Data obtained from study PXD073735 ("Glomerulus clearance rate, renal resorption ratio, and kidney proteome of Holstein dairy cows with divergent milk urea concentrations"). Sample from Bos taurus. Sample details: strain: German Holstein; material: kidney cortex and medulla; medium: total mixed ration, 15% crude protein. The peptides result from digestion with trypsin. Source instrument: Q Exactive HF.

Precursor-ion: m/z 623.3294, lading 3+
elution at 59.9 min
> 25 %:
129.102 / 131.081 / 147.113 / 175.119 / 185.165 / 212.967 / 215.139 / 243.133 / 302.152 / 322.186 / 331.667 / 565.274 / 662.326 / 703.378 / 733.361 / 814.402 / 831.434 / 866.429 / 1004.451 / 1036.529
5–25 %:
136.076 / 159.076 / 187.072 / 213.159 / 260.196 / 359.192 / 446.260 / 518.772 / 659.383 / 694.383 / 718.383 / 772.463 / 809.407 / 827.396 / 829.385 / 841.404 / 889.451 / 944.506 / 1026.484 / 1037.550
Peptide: VSAHITEQLGVAPGGEFR [0.90]
Mods: none | Elemental formula: C82H130N24O26 | Calculated monoisotopic mass: 1866.9588 Da | Precursor mass error: +4.0 ppm | Explained intensity: 32% | Bond coverage: 8 of 17 | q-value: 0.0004 | From protein: TraB domain-containing protein (TRABD, Q58DF3) | Precursor neutral mass: 1866.966 Da | Residues whose order the peaks leave open: V1-Q8, G14-E16
Ion assignments: 175.119 y1, 322.186 y2, 565.274 y5, 662.326 y6, 331.667 y6^2, 733.361 y7, 889.451 y9, 866.429 b8, 1036.529 b10, 518.772 b10^2